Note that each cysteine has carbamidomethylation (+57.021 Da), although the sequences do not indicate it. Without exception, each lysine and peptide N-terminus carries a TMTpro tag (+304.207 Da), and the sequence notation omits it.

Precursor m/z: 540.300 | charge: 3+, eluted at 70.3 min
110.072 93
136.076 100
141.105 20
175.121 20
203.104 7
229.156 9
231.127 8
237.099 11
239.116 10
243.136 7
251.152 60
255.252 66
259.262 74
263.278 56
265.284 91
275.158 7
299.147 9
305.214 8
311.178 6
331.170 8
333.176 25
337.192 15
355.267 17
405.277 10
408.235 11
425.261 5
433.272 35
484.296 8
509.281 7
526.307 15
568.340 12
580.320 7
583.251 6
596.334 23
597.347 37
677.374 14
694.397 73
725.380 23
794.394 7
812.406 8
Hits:
1. QYESLPATHIR - 99%
Modifications: only the fixed ones
Monoisotopic mass: 1617.8799 Da
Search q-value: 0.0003
Neutral mass: 1617.878 Da
Order taken from the database: H9-I10
Peak annotations: 136.08: Y immonium | 110.07: H immonium | 694.40: y6 | 251.15: int(HI) | 597.35: y5 | 433.27: b1 | 725.38: b3 | 596.33: b2 | 175.12: y1 | 526.31: y4 | 677.37: y6-NH3 | 568.34: a2 | 408.24: y3-NH3 | 405.28: a1 | 305.21: tag ion | 812.41: b4 | 580.32: y5-NH3 | 794.39: b4-H2O | 509.28: y4-NH3 | 425.26: y3

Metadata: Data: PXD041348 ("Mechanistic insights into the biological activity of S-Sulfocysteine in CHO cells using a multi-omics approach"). The sample was taken from Cricetulus griseus. Recorded for this sample: run type: fraction series; strain: CHO-K1 GS; material: cells; extract: tryptic peptides, high pH reversed-phase fraction; fraction: fraction 2. The proteins underwent trypsin digestion. Recorded on timsTOF Pro.